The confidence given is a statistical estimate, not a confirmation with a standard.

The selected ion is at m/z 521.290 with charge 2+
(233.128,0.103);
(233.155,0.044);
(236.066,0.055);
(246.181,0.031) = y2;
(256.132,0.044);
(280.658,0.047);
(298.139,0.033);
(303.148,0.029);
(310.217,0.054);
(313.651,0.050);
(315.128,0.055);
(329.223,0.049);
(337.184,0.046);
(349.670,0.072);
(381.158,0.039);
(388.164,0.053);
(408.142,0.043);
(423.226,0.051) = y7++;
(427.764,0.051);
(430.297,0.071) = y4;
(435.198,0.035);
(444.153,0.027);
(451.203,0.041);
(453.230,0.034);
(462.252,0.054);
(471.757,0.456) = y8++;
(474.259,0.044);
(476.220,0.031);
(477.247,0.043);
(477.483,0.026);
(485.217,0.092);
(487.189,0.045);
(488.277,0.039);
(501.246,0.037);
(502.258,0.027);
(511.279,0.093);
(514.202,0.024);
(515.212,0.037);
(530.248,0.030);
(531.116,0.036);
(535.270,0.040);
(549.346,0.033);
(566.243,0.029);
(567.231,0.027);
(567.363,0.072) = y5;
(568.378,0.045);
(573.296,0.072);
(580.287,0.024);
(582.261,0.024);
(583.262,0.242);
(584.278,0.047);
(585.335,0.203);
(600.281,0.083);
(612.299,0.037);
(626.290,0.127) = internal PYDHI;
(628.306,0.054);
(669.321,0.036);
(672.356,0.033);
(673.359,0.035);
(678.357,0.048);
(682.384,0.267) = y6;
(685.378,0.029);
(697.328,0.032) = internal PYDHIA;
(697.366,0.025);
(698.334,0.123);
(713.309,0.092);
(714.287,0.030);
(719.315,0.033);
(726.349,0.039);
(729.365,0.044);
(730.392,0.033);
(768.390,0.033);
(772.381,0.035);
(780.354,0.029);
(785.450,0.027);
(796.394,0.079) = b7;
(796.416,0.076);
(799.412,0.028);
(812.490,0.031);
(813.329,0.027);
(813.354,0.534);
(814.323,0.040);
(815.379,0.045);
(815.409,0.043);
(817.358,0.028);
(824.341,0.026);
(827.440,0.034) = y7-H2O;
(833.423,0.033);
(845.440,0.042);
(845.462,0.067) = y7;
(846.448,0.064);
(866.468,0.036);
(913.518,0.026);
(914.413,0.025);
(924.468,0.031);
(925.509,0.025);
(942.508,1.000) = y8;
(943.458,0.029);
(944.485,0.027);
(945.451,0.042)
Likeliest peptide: VPYDHIAVK, 0.99
Mods: none
Formula: C49H76N12O13
Theoretical neutral mass: 1040.5655 Da
Cleavages seen: 6 of 8
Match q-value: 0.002
Protein: Carbamoyl phosphate synthase large chain (carB, Q9A4D6)
Specificity: one end was not made by the enzyme
Order taken from the database: I6-A7, V8-K9

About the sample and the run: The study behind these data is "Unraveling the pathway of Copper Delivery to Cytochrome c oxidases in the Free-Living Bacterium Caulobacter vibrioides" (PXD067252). Taxonomy: Caulobacter vibrioides NA1000. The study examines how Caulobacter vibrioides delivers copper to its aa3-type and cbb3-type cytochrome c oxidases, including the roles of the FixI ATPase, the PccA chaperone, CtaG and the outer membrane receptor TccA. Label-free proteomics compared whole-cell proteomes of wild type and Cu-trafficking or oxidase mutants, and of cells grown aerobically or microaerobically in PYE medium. The sample: strain: NA1000; material: whole cells. Proteolysis: trypsin. Analysis was carried out on timsTOF Pro.